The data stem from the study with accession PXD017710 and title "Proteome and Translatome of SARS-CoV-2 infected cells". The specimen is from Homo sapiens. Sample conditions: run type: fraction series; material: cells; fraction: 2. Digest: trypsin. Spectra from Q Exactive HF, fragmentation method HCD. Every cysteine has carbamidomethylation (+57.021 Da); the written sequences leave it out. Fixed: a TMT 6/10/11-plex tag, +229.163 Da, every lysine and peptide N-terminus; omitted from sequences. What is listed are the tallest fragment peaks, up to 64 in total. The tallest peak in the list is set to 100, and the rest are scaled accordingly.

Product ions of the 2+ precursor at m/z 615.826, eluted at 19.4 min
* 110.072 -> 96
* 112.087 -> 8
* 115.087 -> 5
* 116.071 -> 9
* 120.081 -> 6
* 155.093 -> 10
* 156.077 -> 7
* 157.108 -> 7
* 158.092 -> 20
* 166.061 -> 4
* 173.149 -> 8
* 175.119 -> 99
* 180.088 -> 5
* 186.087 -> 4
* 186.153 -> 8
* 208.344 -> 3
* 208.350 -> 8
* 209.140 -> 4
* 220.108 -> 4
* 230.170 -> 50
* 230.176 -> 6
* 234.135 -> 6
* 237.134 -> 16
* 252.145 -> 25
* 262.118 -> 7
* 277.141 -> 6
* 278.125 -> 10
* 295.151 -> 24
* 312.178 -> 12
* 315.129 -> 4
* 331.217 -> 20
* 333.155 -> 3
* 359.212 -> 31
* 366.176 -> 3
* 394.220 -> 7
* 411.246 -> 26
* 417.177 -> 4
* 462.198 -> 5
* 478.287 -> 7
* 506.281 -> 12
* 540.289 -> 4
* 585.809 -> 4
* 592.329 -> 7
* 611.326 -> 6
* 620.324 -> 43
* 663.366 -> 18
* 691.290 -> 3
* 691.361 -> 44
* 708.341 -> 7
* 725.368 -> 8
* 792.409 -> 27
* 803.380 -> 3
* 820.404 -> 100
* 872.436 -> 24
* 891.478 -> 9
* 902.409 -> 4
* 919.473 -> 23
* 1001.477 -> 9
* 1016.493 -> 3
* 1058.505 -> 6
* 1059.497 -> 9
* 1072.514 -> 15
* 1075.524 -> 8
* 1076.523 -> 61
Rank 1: EFNAEVHR
P(correct): 0.99
Also possible: none close
Mods: only the fixed ones | Molecular formula: C51[13C]4H84N15[15N]O16 | Calculated mass: 1229.6356 Da | Intensity explained: 76% | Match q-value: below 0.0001 | Protein: Large ribosomal subunit protein uL18 (RPL5, P46777) | Protein positions: 189-196 | Species: Homo sapiens
Interpreted peaks: y1 = 175.119; y2 = 312.178; y3 = 411.246; y4 = 540.289; y5 = 611.326; y6 = 725.368; y7 = 872.436; b1 = 359.212; b2 = 506.281; b3 = 620.324; b4 = 691.361; b5 = 820.404; b6 = 919.473; y1-H2O = 157.108; y1-NH3 = 158.092; y2-NH3 = 295.151; y3-NH3 = 394.220; y6-NH3 = 708.341; b5-NH3 = 803.380; a1 = 331.217; a2 = 478.287; a3 = 592.329; a4 = 663.366; a5 = 792.409; a6 = 891.478; internal-NA = 186.087; internal-VH-CO = 209.140; internal-VH = 237.134; internal-FN = 262.118; internal-NAE = 315.129; internal-FNA = 333.155; internal-EVH = 366.176; internal-FNAE = 462.198; immonium H = 110.072; immonium R-NH3 = 112.087; immonium F = 120.081; intact tag = 230.170